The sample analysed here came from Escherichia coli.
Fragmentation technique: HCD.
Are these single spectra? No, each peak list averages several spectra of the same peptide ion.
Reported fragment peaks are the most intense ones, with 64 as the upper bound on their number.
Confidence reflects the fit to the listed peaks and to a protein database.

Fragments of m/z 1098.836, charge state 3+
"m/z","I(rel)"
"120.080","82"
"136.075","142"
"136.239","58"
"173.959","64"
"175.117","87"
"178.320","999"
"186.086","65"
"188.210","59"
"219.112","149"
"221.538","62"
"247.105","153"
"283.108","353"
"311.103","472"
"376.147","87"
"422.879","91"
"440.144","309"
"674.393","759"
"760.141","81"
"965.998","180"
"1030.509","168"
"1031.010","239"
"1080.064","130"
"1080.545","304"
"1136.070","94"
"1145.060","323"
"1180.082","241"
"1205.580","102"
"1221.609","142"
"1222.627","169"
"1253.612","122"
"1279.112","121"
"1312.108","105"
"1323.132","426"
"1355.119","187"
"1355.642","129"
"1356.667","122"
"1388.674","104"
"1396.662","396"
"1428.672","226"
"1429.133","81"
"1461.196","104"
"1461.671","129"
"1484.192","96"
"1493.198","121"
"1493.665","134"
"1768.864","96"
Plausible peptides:
1) M(ox)YEFSDM(ox)AEVESTLEQLANREDGPFVVR (0.90)
Modified residues: oxidation on M1 and oxidation on M7 | Theoretical neutral mass: 3293.4857 Da | Matched intensity: 44% | Bonds covered: 9 of 27 | Residues the ladder does not order: M1-Y2, F4-D6, A8-E9, S12-D22, G23-V27
Peak identities: Imm-F at 120.080, Imm-Y at 136.075, y1+ at 175.117, b2-CH4SO+ at 247.105, a2+ at 283.108, b2+ at 311.103, b3-CH4SO+ at 376.147, b3+ at 440.144, y6+ at 674.393, y17++ at 965.998, y18++ at 1030.509, y18++ 13C at 1031.010, y19++ at 1080.064, y20-NH3++ at 1136.070, y21++ at 1180.082, y22-CH4SO++ at 1221.609, y22++ at 1253.612, y26-NH3++ at 1484.192